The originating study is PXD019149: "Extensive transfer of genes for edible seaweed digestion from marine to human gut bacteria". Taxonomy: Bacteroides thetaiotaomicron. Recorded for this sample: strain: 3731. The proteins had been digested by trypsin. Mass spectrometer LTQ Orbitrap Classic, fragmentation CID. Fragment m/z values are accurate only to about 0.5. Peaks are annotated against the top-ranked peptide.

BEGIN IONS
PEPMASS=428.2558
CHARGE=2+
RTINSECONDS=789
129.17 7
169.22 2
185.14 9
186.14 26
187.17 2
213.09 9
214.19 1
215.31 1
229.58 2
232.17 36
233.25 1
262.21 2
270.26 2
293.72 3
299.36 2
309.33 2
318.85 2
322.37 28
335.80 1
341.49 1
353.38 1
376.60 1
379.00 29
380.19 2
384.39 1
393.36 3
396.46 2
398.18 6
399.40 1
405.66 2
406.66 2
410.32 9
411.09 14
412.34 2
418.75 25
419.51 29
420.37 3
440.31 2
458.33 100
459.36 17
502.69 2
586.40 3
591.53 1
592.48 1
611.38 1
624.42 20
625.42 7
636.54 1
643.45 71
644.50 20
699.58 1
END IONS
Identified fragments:
a2+	185.14
b2+	213.09
y2+	232.17
b3+	270.26
y5++	293.72
y6++	322.37
y7++	379.00
b4+	398.18
prec-H2O++	419.51
y4+	458.33
y4+ isotope	459.36
y5+	586.40
b6+	624.42
y6+	643.45
y6+ isotope	644.50
Suggested sequence: VLGKPEGR
Est. probability: 99%
Elemental formula: C37H66N12O11; Matched intensity: 73%; Backbone bonds with an ion: 5 of 7; Species: Bacteroides thetaiotaomicron; Measured neutral mass: 854.497 Da